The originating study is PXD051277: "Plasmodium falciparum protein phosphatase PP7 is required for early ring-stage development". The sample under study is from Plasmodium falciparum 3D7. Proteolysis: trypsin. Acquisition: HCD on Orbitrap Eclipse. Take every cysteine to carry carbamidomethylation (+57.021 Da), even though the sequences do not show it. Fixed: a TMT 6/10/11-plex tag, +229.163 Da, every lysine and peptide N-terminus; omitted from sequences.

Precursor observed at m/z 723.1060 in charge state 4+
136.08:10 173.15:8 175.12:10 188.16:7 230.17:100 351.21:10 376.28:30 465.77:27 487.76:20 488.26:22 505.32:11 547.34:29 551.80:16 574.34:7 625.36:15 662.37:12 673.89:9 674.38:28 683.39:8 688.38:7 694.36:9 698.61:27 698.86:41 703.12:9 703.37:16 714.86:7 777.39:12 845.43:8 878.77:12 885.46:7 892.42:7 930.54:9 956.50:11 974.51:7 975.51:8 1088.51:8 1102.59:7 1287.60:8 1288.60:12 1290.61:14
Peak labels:
230.17	cleaved tag
376.28	y1
465.77	b4^2+
547.34	y3
551.80	b6^2+
662.37	y4
698.61	prec-98^4+
698.86	prec-98^4+ isotope
777.39	y5
845.43	y11-98^2+
892.42	y6
930.54	b4
1102.59	b6
Rank 1: KNNDGDNKS[Phospho]QEDDDGNK
How sure: 90%
Runners-up: nothing close
Mods: phosphorylation on S9
Molecular formula: C103[13C]16H194N29[15N]4O47P
Mass error: -0.4 ppm
Share of listed intensity explained: 52%
Cleavages seen: 7 of 16
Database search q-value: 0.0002
From protein: Protein PFC0760c (PFC0760c, O77384)
Neutral mass: 2888.395 Da
Order not shown by the fragments: K1-D4, G5-D6, N7-E11, G15-N16